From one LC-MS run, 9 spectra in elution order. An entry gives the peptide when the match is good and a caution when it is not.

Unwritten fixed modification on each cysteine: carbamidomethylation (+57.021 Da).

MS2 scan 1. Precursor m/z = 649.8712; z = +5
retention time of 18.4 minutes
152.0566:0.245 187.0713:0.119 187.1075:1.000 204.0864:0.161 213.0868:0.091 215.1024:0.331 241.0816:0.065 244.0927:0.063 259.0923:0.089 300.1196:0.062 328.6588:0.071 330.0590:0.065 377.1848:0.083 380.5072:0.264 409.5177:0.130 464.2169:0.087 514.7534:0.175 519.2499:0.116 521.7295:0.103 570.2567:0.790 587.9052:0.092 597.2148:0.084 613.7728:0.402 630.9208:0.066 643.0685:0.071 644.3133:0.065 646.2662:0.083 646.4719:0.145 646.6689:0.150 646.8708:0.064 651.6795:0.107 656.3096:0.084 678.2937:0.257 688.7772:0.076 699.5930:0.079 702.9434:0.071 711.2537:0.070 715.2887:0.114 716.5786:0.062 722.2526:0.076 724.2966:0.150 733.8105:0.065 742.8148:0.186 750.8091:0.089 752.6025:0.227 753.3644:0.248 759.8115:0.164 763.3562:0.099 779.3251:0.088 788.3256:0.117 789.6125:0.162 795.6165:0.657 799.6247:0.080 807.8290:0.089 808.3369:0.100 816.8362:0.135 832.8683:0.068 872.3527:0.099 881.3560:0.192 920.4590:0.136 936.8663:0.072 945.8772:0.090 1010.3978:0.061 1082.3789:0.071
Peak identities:
y5	519.2499
y6	656.3096
y6²⁺	328.6588
y7	753.3644
y7²⁺	377.1848
y9²⁺	464.2169
y10²⁺	521.7295
y11²⁺	570.2567
y11³⁺	380.5072
y12²⁺	613.7728
y12³⁺	409.5177
y13²⁺	678.2937
y14²⁺	742.8148
b11²⁺	688.7772
b12²⁺	724.2966
b13²⁺	759.8115
b14²⁺	788.3256
b15²⁺	816.8362
b16²⁺	881.3560
b16³⁺	587.9052
b17²⁺	945.8772
b17³⁺	630.9208
b18²⁺	1010.3978
b19³⁺	702.9434
y14-H2O²⁺	733.8105
b12-H2O²⁺	715.2887
b13-H2O²⁺	750.8091
b14-H2O²⁺	779.3251
b15-H2O²⁺	807.8290
b16-H2O²⁺	872.3527
b17-H2O²⁺	936.8663
p-H2O⁵⁺	646.2662
int(EG)	187.0713
int(PD)	213.0868
int(EE-H2O)	241.0816
int(GGE)	244.0927
int(EE)	259.0923
int(SPD)	300.1196
p-H2O⁵⁺+i	646.4719
p-H2O⁵⁺+2i	646.6689
p-H2O⁵⁺+3i	646.8708
b15-H2O²⁺+i	808.3369
Call: ERS[+79.9663]PEGPREEEAAGGEEESPDSSPHGEASR [fair]

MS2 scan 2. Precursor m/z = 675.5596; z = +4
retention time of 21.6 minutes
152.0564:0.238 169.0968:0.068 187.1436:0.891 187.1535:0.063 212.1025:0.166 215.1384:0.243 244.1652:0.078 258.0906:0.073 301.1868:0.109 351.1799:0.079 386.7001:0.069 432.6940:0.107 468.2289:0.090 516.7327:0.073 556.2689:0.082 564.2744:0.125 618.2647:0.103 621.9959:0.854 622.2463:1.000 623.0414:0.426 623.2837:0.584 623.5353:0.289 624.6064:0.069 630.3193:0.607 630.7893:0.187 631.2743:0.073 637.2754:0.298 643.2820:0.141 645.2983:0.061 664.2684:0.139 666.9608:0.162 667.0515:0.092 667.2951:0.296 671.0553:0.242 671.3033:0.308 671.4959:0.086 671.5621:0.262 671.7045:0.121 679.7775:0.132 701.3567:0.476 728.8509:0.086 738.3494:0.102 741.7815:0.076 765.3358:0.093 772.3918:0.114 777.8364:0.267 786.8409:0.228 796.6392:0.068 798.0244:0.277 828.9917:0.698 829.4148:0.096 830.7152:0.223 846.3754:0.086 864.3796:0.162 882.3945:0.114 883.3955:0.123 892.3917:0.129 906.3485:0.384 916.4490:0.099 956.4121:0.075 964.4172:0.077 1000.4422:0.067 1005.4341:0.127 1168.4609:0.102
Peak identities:
y2	244.1652
y3	301.1868
y7	630.3193
y8	701.3567
y8²⁺	351.1799
y9	772.3918
y9²⁺	386.7001
y10	829.4148
y11	916.4490
y13²⁺	564.2744
y16²⁺	728.8509
b4	468.2289
b12²⁺	679.7775
b14²⁺	786.8409
b16²⁺	892.3917
b18²⁺	964.4172
b18³⁺	643.2820
b19³⁺	666.9608
y6-NH3	556.2689
b10-H3PO4²⁺	516.7327
b12-H3PO4²⁺	630.7893
b14-H2O²⁺	777.8364
p-H2O⁴⁺	671.0553
p-NH3⁴⁺	671.3033
b19³⁺+i	667.2951
Call: SRSHTS[+79.9663]EGAHLDITPNSGAAGNSAGPK [speculative]; alternatively S[+79.9663]RSHTSEGAHLDITPNSGAAGNSAGPK [speculative]; alternatively SRSHT[+79.9663]SEGAHLDITPNSGAAGNSAGPK [speculative]; alternatively SRS[+79.9663]HTSEGAHLDITPNSGAAGNSAGPK [speculative]
The doubt is over which residue is modified.

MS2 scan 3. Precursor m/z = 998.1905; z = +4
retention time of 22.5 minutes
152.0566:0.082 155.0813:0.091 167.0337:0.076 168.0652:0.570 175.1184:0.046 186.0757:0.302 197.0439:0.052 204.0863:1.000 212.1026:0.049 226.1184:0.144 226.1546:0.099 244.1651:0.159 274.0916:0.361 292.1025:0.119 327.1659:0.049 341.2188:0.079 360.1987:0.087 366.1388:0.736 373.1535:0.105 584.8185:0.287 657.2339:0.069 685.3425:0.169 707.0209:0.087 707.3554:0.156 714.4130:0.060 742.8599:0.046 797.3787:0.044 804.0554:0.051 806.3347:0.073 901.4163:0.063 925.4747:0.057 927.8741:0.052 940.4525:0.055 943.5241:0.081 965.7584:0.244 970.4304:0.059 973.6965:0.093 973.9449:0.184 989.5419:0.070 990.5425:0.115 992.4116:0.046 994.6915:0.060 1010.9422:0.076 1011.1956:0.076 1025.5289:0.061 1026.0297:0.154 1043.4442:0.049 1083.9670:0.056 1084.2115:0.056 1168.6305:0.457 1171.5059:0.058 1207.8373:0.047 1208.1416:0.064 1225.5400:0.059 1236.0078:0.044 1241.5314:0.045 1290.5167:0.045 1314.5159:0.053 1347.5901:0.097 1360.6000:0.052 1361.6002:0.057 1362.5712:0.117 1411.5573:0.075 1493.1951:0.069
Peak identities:
y2	244.1651
y7	714.4130
y9	943.5241
y11	1168.6305
y11²⁺	584.8185
b26²⁺	1411.5573
y2-H2O	226.1546
b17-H3PO4²⁺	927.8741
b23-H3PO4²⁺	1236.0078
b26-H3PO4²⁺	1362.5712
p-H3PO4⁴⁺	973.6965
p-H3PO4⁴⁺+i	973.9449
Call: GADPES[+79.9663]PRREEMGCNADQESQSGPGVPQTQGGEVKPK [speculative]

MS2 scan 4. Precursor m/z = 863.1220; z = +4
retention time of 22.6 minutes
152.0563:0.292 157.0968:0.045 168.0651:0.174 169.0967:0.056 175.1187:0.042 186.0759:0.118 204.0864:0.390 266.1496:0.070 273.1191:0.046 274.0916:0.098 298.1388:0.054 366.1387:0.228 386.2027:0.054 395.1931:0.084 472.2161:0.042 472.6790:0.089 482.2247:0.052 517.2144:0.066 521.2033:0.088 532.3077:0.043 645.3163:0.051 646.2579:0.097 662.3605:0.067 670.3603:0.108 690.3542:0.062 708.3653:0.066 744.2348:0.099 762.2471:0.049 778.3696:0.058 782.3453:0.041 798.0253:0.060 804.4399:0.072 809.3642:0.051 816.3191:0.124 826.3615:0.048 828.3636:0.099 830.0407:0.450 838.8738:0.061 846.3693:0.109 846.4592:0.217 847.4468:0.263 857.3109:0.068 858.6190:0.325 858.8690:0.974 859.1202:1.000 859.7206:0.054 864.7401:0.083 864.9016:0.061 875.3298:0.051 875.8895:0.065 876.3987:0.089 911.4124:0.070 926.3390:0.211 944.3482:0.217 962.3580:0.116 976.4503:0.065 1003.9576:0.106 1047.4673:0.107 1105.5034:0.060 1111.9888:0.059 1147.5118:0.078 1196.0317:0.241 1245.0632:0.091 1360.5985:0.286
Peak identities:
y4	532.3077
y8	976.4503
y9	1105.5034
y13²⁺	826.3615
y14²⁺	875.8895
y15²⁺	911.4124
y17²⁺	1003.9576
y18²⁺	1047.4673
y19²⁺	1111.9888
y20²⁺	1147.5118
y21²⁺	1196.0317
y22³⁺	830.0407
b6	762.2471
b7	875.3298
b8	962.3580
y3-H2O	386.2027
b6-H2O	744.2348
b7-H2O	857.3109
b8-H2O	944.3482
b8-H2O²⁺	472.6790
b9-H2O²⁺	521.2033
p-H2O⁴⁺	858.6190
p-NH3⁴⁺	858.8690
int(PA)	169.0967
int(PPA)	266.1496
int(SGQ)	273.1191
int(PAE)	298.1388
int(PPAE)	395.1931
int(PPAES)	482.2247
p-NH3⁴⁺+i	859.1202
y14²⁺+i	876.3987
Call: EQS[+79.9663]HAEISPPAESGQAVEECKEEGEEKQEK [good]
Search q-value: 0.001

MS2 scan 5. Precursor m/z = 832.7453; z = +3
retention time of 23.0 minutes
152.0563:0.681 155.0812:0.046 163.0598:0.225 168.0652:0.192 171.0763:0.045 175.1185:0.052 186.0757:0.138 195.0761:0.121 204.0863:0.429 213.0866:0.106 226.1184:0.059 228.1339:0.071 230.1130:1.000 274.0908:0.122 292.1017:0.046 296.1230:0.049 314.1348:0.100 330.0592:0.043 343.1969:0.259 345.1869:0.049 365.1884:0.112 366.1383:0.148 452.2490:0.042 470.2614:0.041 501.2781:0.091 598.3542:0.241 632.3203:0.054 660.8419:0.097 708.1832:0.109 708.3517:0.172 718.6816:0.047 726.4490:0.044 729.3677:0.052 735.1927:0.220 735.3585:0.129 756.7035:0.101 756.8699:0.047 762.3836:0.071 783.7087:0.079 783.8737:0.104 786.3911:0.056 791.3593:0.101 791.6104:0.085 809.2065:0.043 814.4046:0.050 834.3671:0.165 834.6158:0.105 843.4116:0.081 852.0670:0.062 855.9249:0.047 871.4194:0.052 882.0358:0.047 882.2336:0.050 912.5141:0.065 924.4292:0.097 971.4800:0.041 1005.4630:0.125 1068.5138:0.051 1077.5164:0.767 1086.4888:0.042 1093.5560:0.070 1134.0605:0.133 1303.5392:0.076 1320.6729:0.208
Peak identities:
y5	598.3542
y6	726.4490
y8	912.5141
y17²⁺	871.4194
y19²⁺	971.4800
y21²⁺	1077.5164
y21³⁺	718.6816
y22²⁺	1134.0605
b2	230.1130
b3	343.1969
y21-H2O²⁺	1068.5138
b2-NH3	213.0866
int(PDT-H2O)	296.1230
int(PDT)	314.1348
int(EKPP)	452.2490
Call: TQIPDTVN[+0.9840]GGNSGNLDGEKPPEKK [speculative]; alternatively TQIPDTVNGGN[+0.9840]SGNLDGEKPPEKK [speculative]; alternatively TQIPDTVNGGNSGN[+0.9840]LDGEKPPEKK [speculative]
The doubt is over which residue is modified.

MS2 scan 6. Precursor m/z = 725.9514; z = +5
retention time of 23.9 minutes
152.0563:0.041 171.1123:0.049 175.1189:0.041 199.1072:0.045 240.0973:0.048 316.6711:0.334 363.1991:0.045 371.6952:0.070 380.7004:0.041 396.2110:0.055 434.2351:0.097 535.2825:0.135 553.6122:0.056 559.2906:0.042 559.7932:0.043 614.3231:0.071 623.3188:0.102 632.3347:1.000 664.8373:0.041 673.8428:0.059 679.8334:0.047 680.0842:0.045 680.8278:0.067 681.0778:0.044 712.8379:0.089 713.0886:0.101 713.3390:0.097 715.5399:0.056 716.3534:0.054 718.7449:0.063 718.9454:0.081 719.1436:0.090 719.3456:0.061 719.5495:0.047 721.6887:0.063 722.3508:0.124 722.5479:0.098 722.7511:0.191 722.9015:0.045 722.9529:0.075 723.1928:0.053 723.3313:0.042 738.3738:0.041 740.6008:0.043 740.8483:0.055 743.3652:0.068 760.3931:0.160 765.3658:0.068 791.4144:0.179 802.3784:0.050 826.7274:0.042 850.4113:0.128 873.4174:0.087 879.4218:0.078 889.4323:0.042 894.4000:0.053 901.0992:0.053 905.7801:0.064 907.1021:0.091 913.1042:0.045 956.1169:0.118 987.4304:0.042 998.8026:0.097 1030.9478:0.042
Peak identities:
y1	175.1189
y3	363.1991
y4	434.2351
y5	535.2825
y6	632.3347
y6²⁺	316.6711
y7	760.3931
y7²⁺	380.7004
y8	889.4323
b7	791.4144
b7²⁺	396.2110
b11²⁺	559.2906
b12²⁺	623.3188
b13²⁺	673.8428
b20³⁺	721.6887
b21³⁺	765.3658
b23³⁺	826.7274
b24³⁺	850.4113
b25³⁺	879.4218
b26³⁺	913.1042
b27³⁺	956.1169
b28³⁺	998.8026
y6-H2O	614.3231
y7-NH3	743.3652
y7-H2O²⁺	371.6952
y14-H2O²⁺	723.3313
b13-H2O²⁺	664.8373
p-H2O⁵⁺	722.3508
p-NH3⁵⁺	722.5479
int(PT-CO)	171.1123
int(PT)	199.1072
b11²⁺+i	559.7932
p-NH3⁵⁺+i	722.7511
p-NH3⁵⁺+2i	722.9529
Call: TTRPTPHPTGAQTQTTFTTHMPSASTEQPTATSR [good]
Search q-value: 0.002

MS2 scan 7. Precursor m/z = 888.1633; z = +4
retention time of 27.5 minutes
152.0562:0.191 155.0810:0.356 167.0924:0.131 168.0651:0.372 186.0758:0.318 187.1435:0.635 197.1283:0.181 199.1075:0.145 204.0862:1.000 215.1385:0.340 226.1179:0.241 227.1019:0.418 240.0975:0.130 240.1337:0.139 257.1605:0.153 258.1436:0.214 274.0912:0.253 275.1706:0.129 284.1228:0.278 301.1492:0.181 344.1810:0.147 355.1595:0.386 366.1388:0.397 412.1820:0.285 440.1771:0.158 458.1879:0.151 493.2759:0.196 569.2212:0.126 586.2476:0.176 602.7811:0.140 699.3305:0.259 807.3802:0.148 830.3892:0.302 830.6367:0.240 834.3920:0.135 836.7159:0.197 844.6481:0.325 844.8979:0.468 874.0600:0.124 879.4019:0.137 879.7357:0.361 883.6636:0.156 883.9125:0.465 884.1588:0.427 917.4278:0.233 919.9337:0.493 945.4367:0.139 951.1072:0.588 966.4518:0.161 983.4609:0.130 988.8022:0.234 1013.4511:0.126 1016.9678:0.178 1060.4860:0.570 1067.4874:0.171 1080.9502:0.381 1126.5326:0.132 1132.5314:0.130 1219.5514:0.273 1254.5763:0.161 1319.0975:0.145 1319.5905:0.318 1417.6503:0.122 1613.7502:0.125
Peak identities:
y2	275.1706
y4	493.2759
y8	966.4518
y9	1067.4874
y10²⁺	602.7811
y14	1613.7502
y14²⁺	807.3802
y17²⁺	919.9337
y19²⁺	1016.9678
y24²⁺	1254.5763
y24³⁺	836.7159
y25²⁺	1319.0975
y25³⁺	879.7357
y26³⁺	917.4278
y27³⁺	951.1072
y28³⁺	988.8022
y31⁴⁺	830.3892
y32⁴⁺	844.6481
b5	458.1879
b6	586.2476
b7	699.3305
y2-H2O	257.1605
y2-NH3	258.1436
y7-NH3	834.3920
y27-NH3²⁺	1417.6503
b5-H2O	440.1771
b6-NH3	569.2212
p-H2O⁴⁺	883.6636
p-NH3⁴⁺	883.9125
int(PGA)	226.1179
int(GPE)	284.1228
int(TLE)	344.1810
int(PEQ)	355.1595
int(GPEQ)	412.1820
y31⁴⁺+i	830.6367
y32⁴⁺+i	844.8979
p-NH3⁴⁺+i	884.1588
y25²⁺+i	1319.5905
Call: SSGPEQITLEASSTEGHPGAPSPQHTDQTEAFQK [good]
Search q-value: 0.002

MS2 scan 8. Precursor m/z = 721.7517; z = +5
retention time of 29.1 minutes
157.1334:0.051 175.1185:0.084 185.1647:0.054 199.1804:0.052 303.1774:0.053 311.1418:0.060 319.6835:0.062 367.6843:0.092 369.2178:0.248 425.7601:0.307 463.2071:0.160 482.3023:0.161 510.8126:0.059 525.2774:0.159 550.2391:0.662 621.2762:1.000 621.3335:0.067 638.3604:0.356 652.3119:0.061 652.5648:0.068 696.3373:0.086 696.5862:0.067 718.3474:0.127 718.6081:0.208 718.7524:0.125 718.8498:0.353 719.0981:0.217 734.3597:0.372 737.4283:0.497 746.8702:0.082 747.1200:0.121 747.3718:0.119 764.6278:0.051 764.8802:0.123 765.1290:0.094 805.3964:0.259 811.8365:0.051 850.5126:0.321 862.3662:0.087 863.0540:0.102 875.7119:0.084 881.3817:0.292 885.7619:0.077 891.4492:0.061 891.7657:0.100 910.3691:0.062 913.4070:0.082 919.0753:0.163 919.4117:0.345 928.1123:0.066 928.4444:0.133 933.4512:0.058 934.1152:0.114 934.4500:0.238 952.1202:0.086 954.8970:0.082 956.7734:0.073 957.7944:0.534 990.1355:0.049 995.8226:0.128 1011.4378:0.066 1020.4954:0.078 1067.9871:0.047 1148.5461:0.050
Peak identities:
y1	175.1185
y2	303.1774
y3	463.2071
y4	550.2391
y5	621.2762
y5²⁺	311.1418
y6	734.3597
y6²⁺	367.6843
y7	805.3964
y8	933.4512
y9	1020.4954
y11	1148.5461
y24³⁺	881.3817
y25³⁺	919.0753
y26³⁺	956.7734
b5	525.2774
b6	638.3604
b6²⁺	319.6835
b7	737.4283
b7²⁺	369.2178
b8	850.5126
b8²⁺	425.7601
b9²⁺	482.3023
b10²⁺	510.8126
b26³⁺	934.1152
b27³⁺	957.7944
b6-NH3	621.3335
p-NH3⁵⁺	718.3474
y25³⁺+i	919.4117
b26³⁺+i	934.4500
Call: KNNPAIVIIGNN[+0.9840]GQIHYDHQNDGASQALASCQR [fair]; alternatively KNNPAIVIIGN[+0.9840]NGQIHYDHQNDGASQALASCQR [speculative]; alternatively KNNPAIVIIGNNGQIHYDHQN[+0.9840]DGASQALASCQR [speculative]
The doubt is over which residue is modified.

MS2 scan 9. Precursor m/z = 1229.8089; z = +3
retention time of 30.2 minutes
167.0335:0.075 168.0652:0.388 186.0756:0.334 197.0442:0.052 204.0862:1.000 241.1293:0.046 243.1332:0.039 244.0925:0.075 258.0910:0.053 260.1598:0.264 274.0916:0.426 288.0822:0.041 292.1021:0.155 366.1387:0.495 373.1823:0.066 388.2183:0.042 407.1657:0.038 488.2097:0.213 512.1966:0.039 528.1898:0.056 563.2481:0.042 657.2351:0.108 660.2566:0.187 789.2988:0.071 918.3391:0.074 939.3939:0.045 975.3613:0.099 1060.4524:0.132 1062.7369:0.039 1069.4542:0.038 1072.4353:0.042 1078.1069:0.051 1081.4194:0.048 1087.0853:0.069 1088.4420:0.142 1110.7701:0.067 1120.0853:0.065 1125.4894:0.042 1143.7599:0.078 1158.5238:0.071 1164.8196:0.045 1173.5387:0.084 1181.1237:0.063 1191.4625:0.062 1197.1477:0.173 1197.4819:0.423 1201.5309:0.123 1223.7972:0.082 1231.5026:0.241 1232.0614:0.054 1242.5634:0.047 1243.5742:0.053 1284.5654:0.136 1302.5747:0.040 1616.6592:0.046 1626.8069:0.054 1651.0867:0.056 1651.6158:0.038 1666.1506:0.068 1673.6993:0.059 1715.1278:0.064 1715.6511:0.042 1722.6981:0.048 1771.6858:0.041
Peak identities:
y2	260.1598
y4	388.2183
b3	373.1823
b4	488.2097
b6	660.2566
b7	789.2988
b8	918.3391
b9	975.3613
b10	1088.4420
b11	1201.5309
b12	1302.5747
y2-NH3	243.1332
b2-NH3	241.1293
b12-H2O	1284.5654
b19-H3PO4²⁺	1069.4542
a10	1060.4524
a11	1173.5387
p-H3PO4³⁺	1197.1477
p-H2O³⁺	1223.7972
int(DGA)	244.0925
int(DDG)	288.0822
p-H3PO4³⁺+i	1197.4819
Call: TRDDGDEEGLLTHS[+79.9663]EEELEHS[+79.9663]QDTDADDGALQ [tentative]; alternatively TRDDGDEEGLLTHS[+79.9663]EEELEHSQDT[+79.9663]DADDGALQ [speculative]; alternatively TRDDGDEEGLLTHSEEELEHS[+79.9663]QDT[+79.9663]DADDGALQ [speculative]
The doubt is over which residue is modified.

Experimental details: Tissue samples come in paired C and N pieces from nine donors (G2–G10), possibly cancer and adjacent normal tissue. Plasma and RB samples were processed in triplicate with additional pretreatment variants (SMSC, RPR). The protease here was trypsin. The fragmentation method was HCD.